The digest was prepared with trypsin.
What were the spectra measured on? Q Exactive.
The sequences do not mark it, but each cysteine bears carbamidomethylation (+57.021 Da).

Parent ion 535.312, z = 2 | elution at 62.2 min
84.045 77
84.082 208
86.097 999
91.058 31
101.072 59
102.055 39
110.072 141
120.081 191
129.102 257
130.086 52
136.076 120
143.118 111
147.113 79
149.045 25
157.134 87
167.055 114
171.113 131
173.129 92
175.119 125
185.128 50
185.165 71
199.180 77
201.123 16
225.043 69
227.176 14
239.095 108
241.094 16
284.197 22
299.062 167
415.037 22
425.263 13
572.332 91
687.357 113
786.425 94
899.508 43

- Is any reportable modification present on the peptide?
  The answer is no.

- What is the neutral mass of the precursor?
  From (m/z − 1.00728) × 2 we get 1068.609 Da.

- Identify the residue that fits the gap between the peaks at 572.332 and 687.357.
  Taking the difference yields 115.025, in agreement with aspartate (D), residue mass 115.027.

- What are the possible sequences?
  VALVDFHLR
Match confidence: 99%
Runners-up: none in contention

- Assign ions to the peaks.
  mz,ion
175.12,y1
425.26,y3
572.33,y4
687.36,y5
786.43,y6
899.51,y7
171.11,b2
284.20,b3
143.12,a2
157.13,AL-CO internal
185.13,AL internal
86.10,L/I immonium
110.07,H immonium
120.08,F immonium

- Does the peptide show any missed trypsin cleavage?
  No.

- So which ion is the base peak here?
  The peak at m/z 86.097 is assigned to L/I immonium, which represents the immonium ion of leucine or isoleucine.

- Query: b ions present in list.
  b2 and b3.